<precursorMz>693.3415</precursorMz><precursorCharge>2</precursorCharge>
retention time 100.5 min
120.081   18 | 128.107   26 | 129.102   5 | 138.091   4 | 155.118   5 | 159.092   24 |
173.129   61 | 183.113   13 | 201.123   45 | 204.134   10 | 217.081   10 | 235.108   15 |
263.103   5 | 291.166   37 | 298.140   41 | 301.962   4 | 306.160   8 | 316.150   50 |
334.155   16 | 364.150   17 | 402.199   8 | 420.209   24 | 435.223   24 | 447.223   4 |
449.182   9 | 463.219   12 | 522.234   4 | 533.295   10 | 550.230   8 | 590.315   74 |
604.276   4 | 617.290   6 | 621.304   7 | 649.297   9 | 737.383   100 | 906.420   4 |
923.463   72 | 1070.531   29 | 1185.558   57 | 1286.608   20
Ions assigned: y2 +GK (204.134), y3 +S (291.166), y4 +E (420.209), y5 +L (533.295), y6 +G (590.315), y7 +F (737.383), y8 +W (923.463), y9 +F (1070.531), y10 +D (1185.558), y11 +T (1286.608), b2 +VT (201.123), b3 +D (316.150), b4 +F (463.219), b5 +W (649.297), y1-H2O (129.102), y4-H2O (402.199), b2-H2O (183.113), b3-H2O (298.140), a2 (173.129), a4 (435.223), a5 (621.304), internal-TD (217.081), internal-DF-CO (235.108), internal-DF (263.103), internal-FW-CO (306.160), internal-FW (334.155), internal-TDF (364.150), internal-FGLE (447.223), internal-DFW (449.182), internal-TDFW (550.230), immonium F (120.081), immonium W (159.092)
Interpretation: VTDFWFGLESGK
Confidence: 99%
Modifications: none
Error: +1.5 ppm
Bonds covered: 10 of 11
Residues whose order the peaks leave open: G11-K12

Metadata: The sample was sourced from Arabidopsis thaliana. The sample: strain: Columbia-0; genotype: wild type. Cleavage enzyme: trypsin. Instrument: Q Exactive HF, HCD.